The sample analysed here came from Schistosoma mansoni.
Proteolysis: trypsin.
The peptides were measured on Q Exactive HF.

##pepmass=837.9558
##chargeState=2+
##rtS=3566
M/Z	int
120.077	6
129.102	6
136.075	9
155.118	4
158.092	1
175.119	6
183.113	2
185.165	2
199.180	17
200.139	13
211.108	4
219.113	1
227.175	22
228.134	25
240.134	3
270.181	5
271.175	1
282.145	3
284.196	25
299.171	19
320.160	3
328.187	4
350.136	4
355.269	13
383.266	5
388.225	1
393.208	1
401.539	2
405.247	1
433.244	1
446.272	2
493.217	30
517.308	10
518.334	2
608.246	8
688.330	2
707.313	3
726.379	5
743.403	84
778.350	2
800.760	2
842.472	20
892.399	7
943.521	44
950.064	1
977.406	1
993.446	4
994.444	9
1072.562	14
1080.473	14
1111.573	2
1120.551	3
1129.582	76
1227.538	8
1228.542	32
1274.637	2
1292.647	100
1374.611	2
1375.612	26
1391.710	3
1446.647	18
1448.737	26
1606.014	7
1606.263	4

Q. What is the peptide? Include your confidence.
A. LLGVYGETVPEAGLTR, near certain, 99%

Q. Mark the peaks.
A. imm. Y (136.075); y1-NH3 (158.092); y1 (175.119); a2 (199.180); b2 (227.175); int LGV (270.181); b3 (284.196); int GVY (320.160); int YGE (350.136); a4 (355.269); b4 (383.266); int LGVY (433.244); y4 (446.272); y5 (517.308); y7-NH3 (726.379); y7 (743.403); y8 (842.472); y9 (943.521); y10 (1072.562); y11-H2O (1111.573); y11 (1129.582); y12-H2O (1274.637); y12 (1292.647); y13 (1391.710); y14 (1448.737)
Looks chimeric with: NLAFFSTNAVDGTC(+57.02)R (2+, m/z 836.89): b2 (228.134); b3 (299.171); y4 (493.217); y5 (608.246); y6 (707.313); y7 (778.350); y9 (993.446); y10 (1080.473); y11 (1227.538); y12 (1374.611)